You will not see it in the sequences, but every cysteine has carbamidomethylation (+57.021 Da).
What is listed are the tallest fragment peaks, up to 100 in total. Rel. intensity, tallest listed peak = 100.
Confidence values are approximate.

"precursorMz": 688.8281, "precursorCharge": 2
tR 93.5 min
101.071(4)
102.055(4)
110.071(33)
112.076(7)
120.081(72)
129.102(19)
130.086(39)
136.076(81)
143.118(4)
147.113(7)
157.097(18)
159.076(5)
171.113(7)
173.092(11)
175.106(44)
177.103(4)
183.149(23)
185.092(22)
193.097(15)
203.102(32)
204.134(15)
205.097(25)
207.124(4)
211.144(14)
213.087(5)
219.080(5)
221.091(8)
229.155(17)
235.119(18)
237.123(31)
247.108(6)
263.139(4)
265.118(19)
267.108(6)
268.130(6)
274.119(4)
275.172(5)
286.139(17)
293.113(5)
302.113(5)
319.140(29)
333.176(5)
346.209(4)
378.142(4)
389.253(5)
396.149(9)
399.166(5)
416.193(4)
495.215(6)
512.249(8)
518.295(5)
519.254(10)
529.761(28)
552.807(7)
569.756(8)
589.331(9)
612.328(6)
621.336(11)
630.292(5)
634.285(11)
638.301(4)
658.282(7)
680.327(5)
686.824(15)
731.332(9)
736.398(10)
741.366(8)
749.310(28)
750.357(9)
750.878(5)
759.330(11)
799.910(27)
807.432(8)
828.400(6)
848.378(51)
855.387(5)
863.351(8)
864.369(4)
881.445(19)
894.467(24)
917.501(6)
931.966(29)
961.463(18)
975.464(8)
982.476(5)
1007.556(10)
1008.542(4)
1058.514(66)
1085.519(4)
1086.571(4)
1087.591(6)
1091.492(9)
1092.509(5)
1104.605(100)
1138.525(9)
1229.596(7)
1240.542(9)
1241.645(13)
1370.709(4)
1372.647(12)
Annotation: 147.113 y1 +K | 204.134 y2 +G | 333.176 y3 +E | 519.254 y4 +W | 634.285 y5 +D | 749.310 y6 +D | 848.378 y7 +V | 961.463 y8 +I | 1058.514 y9 +P | 529.761 y9++ | 205.097 b2 +FG | 319.140 b3 +N | 416.193 b4 +P | 129.102 y1-H2O | 130.086 y1-NH3 | 302.113 b3-NH3 | 399.166 b4-NH3 | 512.249 b5-NH3 | 177.103 a2 | 102.055 immonium E | 120.081 immonium F
Peptide: FGNPIVDDWEGK
Match confidence: 99%
Close rivals: none found
Formula: C63H89N15O20; Theoretical neutral mass: 1375.6408 Da; Precursor mass error: +0.6 ppm; Cleavages seen: 10 of 11
Likely co-fragmented peptide: TTTYVEEHPLSAFAETLR [z=3] - 203.102 b2 | 389.253 y3 | 518.295 y4 | 589.331 y5 | 736.398 y6 | 807.432 y7 | 894.467 y8 | 1007.556 y9 | 1104.605 y10 | 1370.709 y12

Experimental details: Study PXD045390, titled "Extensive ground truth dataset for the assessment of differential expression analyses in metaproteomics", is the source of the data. The sample was digested using trypsin. Spectra were acquired by HCD fragmentation; the instrument was Orbitrap Exploris 480.